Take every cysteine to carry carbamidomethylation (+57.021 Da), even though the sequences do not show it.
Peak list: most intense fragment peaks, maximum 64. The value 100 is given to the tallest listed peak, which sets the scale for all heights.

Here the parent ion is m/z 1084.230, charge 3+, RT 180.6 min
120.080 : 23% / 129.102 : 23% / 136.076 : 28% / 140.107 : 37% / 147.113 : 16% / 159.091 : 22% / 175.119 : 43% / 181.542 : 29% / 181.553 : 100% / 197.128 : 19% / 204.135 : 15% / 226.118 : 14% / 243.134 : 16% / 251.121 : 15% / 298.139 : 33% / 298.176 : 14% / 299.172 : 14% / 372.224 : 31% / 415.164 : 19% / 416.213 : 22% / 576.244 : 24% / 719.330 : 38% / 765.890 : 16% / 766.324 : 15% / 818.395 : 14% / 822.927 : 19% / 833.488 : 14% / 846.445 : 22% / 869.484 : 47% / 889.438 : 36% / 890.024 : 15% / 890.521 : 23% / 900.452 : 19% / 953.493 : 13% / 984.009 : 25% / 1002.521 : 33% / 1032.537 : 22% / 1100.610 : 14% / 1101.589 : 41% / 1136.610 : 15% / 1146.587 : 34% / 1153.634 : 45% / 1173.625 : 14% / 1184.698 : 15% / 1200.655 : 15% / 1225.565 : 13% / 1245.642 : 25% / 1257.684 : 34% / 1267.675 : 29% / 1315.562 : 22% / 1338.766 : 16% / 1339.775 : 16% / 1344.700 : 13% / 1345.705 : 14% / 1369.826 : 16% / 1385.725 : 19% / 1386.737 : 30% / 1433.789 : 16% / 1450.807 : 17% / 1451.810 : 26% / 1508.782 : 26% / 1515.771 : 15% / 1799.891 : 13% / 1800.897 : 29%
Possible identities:
- QGLYDRLPPLPVTPGMEGAGVVIAVGEGVSDR with an M+1 precursor | 25%
Ions assigned: 136.076 is imm Y, 175.119 is y1, 298.176 is int PVT, 299.172 is b3, 415.164 is int PGME, 719.330 is y7, 818.395 is y8, 846.445 is b7, 889.438 is y9, 900.452 is y19(2+), 1002.521 is y10, 1101.589 is y11, 1136.610 is b10-17, 1153.634 is b10, 1200.655 is y12, 1257.684 is y13, 1385.725 is y15, 1386.737 is y15 isotope, 1433.789 is b13-17, 1450.807 is b13, 1451.810 is b13 isotope, 1799.891 is y19, 1800.897 is y19 isotope

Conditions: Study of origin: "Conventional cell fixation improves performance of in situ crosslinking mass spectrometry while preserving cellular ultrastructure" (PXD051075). Species in the dataset: Escherichia coli and Homo sapiens. Proteins were digested with trypsin. Mass spectrometer Orbitrap Eclipse, fragmentation HCD.